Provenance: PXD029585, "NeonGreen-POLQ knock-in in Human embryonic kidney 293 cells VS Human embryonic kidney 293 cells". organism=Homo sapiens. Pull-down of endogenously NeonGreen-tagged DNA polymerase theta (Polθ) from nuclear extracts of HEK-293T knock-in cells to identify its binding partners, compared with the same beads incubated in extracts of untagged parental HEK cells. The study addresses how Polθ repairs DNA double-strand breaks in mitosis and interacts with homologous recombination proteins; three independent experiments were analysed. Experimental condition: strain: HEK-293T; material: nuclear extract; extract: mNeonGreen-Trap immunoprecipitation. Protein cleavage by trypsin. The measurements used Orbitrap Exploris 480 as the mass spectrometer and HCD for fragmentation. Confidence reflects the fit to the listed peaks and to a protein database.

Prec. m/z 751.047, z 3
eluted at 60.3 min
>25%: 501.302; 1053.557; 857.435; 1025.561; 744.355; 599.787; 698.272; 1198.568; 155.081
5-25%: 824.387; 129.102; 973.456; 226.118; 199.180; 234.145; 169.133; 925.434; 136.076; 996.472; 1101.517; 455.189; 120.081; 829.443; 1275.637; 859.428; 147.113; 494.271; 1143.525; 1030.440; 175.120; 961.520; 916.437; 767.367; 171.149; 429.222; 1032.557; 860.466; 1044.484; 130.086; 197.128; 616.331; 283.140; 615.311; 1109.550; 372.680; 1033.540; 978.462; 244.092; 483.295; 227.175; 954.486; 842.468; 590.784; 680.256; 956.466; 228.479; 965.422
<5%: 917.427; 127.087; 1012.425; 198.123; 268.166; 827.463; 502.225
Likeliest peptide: RESELELPVPGAGGDGADPGLSK
Confidence in the match: secure
Other contenders: none
Modified residues: none
Explained intensity: 69%
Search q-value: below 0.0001
Observed mass: 2250.119 Da
Order not fixed by the main ion series: R1-E4, G11-A12, G14-A17, P19-L21
Identified fragments: 147.113 (y1), 234.145 (y2), 501.302 (y5), 616.331 (y6), 916.437 (y10), 973.456 (y11), 1101.517 (y13), 1198.568 (y14), 599.787 (y14(2+)), 502.225 (b4), 615.311 (b5), 744.355 (b6), 372.680 (b6(2+)), 857.435 (b7), 429.222 (b7(2+)), 954.486 (b8), 1053.557 (b9), 129.102 (y1-H2O), 130.086 (y1-NH3), 483.295 (y5-H2O), 590.784 (y14-H2O(2+)), 829.443 (a7), 1025.561 (a9), 127.087 (internal-PG-CO), 155.081 (internal-PG), 169.133 (internal-PV-CO), 197.128 (internal-PV), 226.118 (internal-PGA), 244.092 (internal-DGA), 268.166 (internal-PGL), 283.140 (internal-PGAG), 455.189 (internal-PGAGGD)